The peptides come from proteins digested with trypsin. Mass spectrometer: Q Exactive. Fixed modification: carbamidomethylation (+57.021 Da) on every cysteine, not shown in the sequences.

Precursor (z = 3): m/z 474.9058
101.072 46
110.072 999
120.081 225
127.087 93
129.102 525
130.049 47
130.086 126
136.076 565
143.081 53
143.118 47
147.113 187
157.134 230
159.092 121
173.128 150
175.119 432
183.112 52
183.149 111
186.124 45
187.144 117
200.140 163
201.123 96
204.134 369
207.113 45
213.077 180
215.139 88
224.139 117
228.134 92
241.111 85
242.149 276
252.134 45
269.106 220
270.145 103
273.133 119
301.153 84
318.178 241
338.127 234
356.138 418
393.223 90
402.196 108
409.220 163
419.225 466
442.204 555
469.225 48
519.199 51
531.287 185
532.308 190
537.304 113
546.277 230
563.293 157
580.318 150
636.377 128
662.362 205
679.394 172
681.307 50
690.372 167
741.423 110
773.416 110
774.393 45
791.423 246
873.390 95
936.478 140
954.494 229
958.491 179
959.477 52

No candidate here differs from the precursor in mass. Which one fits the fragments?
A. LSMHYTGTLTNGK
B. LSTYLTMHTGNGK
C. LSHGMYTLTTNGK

Answer: A
Per candidate, the matched b and y ions number 11 for A, 5 for B and 5 for C.

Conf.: firm, 99%
Fragment assignments:
- imm. H, 110.072
- imm. Y, 136.076
- y(1)-18, 129.102
- y(4), 419.225
- int SMH, 356.138
- y(2), 204.134
- y(8), 791.423
- y(3), 318.178
- int SMH-18, 338.127
- y(10)^2+, 546.277
- y(9), 954.494
- int MH, 269.106
- y(5), 532.308
- y(1), 147.113
- y(7), 690.372
- a(2), 173.128
- y(9)-18, 936.478
- y(1)-17, 130.086
- int TL-28, 187.144
- y(8)-18, 773.416
- y(4)-17, 402.196
- b(2), 201.123
- b(8)-18, 873.390
- int TL, 215.139
- int MH-28, 241.111
- y(3)-17, 301.153
- b(2)-18, 183.112
- int SMHY, 519.199
- b(4), 469.225
- y(8)-17, 774.393
- y(2)-18, 186.124